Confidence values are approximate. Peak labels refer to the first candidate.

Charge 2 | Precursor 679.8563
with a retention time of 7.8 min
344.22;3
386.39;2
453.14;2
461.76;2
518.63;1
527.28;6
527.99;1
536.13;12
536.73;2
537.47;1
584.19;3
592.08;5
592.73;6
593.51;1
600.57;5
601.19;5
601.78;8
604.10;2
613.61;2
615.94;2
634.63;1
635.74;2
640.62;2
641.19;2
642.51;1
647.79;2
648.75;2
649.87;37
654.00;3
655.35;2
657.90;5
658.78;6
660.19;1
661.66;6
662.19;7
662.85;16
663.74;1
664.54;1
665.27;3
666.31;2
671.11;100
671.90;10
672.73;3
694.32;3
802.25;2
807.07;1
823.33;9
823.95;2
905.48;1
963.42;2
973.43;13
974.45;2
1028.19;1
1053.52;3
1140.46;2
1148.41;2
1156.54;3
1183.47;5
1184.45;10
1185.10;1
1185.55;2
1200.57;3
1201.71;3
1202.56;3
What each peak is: 536.13: y4, 665.27: y5, 973.43: y8, 694.32: b4, 823.33: b5, 1053.52: b7, 1184.45: b8, 592.73: b8++, 1156.54: a8, 671.11: precursor-H2O++, 974.45: y8 13C
Assignment: (tmt)-RGNHEVMMR (99%)
Calculated monoisotopic mass: 1357.6910 Da
Explained intensity: 46%
Bond coverage: 5 of 8
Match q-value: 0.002
From protein: Aconitate hydratase A (acnA, P25516)
Position in protein: 710-718
Precursor neutral mass: 1357.698 Da
Residues whose order the peaks leave open: G2-H4, V6-M7

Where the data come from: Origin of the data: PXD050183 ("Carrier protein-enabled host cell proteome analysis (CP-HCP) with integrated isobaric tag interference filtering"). The sample was obtained from Escherichia coli. Sample details: strain: DH5-alpha; material: cell lysate digest; medium: LB broth. Proteins were cut into peptides with trypsin. The fragmentation method was CID, and the measurements were made on Orbitrap Fusion. Fragment tolerance: 0.5 m/z.